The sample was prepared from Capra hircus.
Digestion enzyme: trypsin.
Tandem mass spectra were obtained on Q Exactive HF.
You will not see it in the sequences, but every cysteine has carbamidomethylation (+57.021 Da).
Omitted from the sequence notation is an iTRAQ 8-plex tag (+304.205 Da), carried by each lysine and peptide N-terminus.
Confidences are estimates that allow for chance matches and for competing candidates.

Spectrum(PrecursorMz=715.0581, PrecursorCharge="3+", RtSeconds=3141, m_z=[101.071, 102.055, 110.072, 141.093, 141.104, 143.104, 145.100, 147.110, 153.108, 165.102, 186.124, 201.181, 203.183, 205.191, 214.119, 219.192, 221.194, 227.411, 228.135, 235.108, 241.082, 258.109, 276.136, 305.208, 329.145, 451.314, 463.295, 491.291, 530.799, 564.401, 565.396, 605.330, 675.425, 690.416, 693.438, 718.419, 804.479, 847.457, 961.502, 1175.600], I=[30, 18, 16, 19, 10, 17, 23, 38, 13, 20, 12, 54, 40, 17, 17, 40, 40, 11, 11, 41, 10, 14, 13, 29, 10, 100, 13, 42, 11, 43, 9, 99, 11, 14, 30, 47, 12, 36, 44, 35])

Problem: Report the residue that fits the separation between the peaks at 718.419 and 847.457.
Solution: Peak-to-peak difference 129.038; matches glutamate (E), residue mass 129.043.

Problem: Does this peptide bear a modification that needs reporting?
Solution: No.

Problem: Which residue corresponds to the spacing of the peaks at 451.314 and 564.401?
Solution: Spacing 113.087 -> leucine or isoleucine (L/I), residue mass 113.084.

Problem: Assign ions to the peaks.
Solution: y1+ +K (451.314), y2+ +L (564.401), y3+ +E (693.438), b1+ +W (491.291), b2+ +N (605.330), b3+ +L (718.419), b4+ +E (847.457), b5+ +N (961.502), b7+ +VD (1175.600), y3-H2O+ (675.425), y4-NH3+ (804.479), a1+ (463.295), a3+ (690.416), internal NV-CO (186.124), internal NV (214.119), internal NL (228.135), internal QE (258.109), internal FQ (276.136), internal NVD (329.145), immonium Q (101.071), immonium E (102.055)

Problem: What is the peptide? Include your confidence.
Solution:
1. WNLENVDFQELK (0.99)

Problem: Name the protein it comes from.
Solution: Myocilin (MYOC, A0A452EJD6), residues 191 to 202 (other genes whose proteins hold it: 1).